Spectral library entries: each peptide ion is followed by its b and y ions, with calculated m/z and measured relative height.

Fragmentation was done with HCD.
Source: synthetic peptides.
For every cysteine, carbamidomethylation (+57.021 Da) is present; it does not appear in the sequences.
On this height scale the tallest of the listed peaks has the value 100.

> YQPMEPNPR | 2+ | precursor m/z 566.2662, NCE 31
• 840.403: 100 y7
• 483.267: 24 y4
• 420.705: 19 y7^2
• 292.129: 15 b2
• 612.310: 10 y5
• 743.350: 9 y6
• 272.172: 2 y2

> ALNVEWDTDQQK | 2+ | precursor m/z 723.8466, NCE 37
• 299.171: 100 b3
• 185.128: 81 b2
• 619.305: 51 y5
• 920.411: 46 y7
• 734.332: 43 y6
• 1049.453: 30 y8
• 518.257: 20 y4
• 147.113: 19 y1
• 403.230: 18 y3
• 275.171: 16 y2
• 398.240: 10 b4
• 1148.522: 9 y9
• 1262.565: 5 y10
• 527.282: 2 b5

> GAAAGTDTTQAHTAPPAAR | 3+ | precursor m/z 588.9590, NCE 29
• 747.868: 100 y15^2
• 783.387: 54 y16^2
• 200.103: 52 b3
• 511.299: 39 y5
• 611.320: 24 y12^2
• 668.834: 24 y13^2
• 719.358: 20 y14^2
• 129.066: 17 b2
• 683.383: 17 y7
• 271.140: 15 b4
• 818.906: 13 y17^2
• 820.442: 13 y8
• 582.336: 11 y6
• 891.480: 10 y9
• 175.119: 4 y1
• 1120.586: 4 y11
• 1019.538: 3 y10

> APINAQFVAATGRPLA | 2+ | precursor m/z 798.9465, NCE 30
• 756.436: 100 y8
• 1002.573: 78 y10
• 855.505: 68 y9
• 1130.632: 63 y11
• 1315.712: 51 y13
• 396.224: 49 b4
• 169.097: 48 b2
• 685.399: 43 y7
• 1201.669: 37 y12
• 467.261: 35 b5
• 614.362: 34 y6
• 282.181: 21 b3
• 513.314: 21 y5
• 595.320: 19 b6
• 763.428: 19 y15^2
• 1428.796: 14 y14
• 300.192: 13 y3
• 742.388: 11 b7
• 841.457: 10 b8
• 649.354: 7 b13^2
• 754.423: 6 b15^2
• 1297.701: 6 b13
• 912.494: 5 b9
• 456.293: 3 y4
• 983.531: 2 b10

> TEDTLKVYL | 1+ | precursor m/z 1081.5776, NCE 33
• 447.172: 100 b4
• 787.420: 98 b7
• 346.124: 54 b3
• 560.256: 50 b5
• 231.098: 35 b2
• 522.329: 23 y4
• 950.483: 18 b8
• 688.351: 12 b6
• 295.165: 8 y2

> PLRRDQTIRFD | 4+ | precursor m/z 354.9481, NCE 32
• 437.214: 100 y3
• 319.690: 98 b5^2
• 440.577: 59 y10^3
• 213.463: 31 b5^3
• 383.720: 30 b6^2
• 550.298: 30 y4
• 379.560: 25 b9^3
• 434.243: 21 b7^2
• 134.045: 15 y1
• 281.113: 11 y2
• 490.785: 9 b8^2
• 651.346: 9 y5
• 779.405: 8 y6
• 262.177: 6 b4^2
• 175.120: 4 b4^3
• 256.149: 4 b6^3
• 211.144: 3 b2
• 289.831: 2 b7^3